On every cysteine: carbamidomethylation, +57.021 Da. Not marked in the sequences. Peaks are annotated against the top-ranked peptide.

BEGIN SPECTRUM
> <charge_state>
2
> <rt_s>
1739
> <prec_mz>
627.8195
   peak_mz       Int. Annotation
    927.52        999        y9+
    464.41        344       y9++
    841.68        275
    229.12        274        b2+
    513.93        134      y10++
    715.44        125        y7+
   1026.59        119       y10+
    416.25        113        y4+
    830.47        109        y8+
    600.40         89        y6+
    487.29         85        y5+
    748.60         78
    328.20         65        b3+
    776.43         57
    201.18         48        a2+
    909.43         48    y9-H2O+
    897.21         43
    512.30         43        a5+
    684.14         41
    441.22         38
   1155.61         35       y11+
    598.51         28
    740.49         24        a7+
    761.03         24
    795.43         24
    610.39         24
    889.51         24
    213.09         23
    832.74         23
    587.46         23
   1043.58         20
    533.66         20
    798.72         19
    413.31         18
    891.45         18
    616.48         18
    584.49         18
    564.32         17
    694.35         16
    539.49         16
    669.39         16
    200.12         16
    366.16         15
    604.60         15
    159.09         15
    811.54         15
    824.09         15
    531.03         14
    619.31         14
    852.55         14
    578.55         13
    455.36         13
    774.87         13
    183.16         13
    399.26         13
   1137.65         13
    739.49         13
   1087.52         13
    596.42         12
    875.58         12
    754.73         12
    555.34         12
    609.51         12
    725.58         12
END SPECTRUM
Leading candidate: VEVPDDLAPSGR, 99%
PTMs: none
Elemental formula: C53H87N15O20
Calculated monoisotopic mass: 1253.6252 Da
Error: -0.6 ppm
Matched intensity: 68%
Cleavages seen: 8 of 11
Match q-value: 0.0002

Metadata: Experimental condition: run type: fraction series; organism: Candidatus Nanohaloarchaeum antarcticus with Halorubrum lacusprofundi (enrichment co-culture); material: cells (whole cell protein extract); extract: SDS-PAGE gel slice, in-gel trypsin digest; fraction: gel slice 95-175 kDa. Proteins were subjected to digestion with trypsin. For these measurements the instrument was Orbitrap Fusion Lumos. Low-resolution MS/MS; allow 0.5 m/z on fragment masses.